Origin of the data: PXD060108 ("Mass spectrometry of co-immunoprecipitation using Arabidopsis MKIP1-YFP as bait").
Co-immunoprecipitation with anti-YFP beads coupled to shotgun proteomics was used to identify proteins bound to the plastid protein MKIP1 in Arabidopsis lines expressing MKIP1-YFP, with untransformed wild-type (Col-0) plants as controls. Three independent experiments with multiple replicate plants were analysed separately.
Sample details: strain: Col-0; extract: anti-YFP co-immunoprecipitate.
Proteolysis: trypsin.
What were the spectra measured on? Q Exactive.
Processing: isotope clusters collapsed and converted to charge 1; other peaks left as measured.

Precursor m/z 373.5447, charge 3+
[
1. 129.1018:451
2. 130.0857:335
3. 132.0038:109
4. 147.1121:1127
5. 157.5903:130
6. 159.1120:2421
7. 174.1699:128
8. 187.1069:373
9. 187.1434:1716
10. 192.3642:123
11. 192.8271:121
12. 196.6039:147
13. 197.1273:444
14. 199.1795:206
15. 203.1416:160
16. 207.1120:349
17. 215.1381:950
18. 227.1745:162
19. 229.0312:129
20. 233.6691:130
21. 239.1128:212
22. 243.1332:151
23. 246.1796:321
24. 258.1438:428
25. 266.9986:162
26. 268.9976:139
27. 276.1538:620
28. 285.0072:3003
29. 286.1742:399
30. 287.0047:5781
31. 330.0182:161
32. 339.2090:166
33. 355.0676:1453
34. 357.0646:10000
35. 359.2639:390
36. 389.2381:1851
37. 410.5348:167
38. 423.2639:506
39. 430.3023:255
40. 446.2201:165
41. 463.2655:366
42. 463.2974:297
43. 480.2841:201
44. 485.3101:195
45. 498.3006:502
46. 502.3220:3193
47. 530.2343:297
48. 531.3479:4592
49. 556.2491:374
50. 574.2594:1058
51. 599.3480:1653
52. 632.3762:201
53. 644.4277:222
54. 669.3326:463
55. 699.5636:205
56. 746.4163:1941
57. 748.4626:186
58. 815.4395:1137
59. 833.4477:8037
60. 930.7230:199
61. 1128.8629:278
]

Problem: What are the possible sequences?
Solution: VSVSFTHTIK
Estimated confidence: 99%
Close rivals: none close

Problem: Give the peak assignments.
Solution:
147.1121	y1 +K
498.3006	y4 +HTI
599.3480	y5 +T
746.4163	y6 +F
833.4477	y7 +S
187.1069	b2 +VS
286.1742	b3 +V
129.1018	y1-H2O
130.0857	y1-NH3
815.4395	y7-H2O
159.1120	a2

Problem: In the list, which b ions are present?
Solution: b2 and b3.

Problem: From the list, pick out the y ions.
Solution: y1, y4, y5, y6 and y7.

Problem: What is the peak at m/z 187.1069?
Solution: m/z 187.1069 is identified as b2, representing the first 2 residues (VS), charge 1+.

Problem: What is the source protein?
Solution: Phosphoenolpyruvate/phosphate translocator 1, chloroplastic (PPT1, Q8RXN3), residues 194 to 203; it is shared, with other genes numbering 3.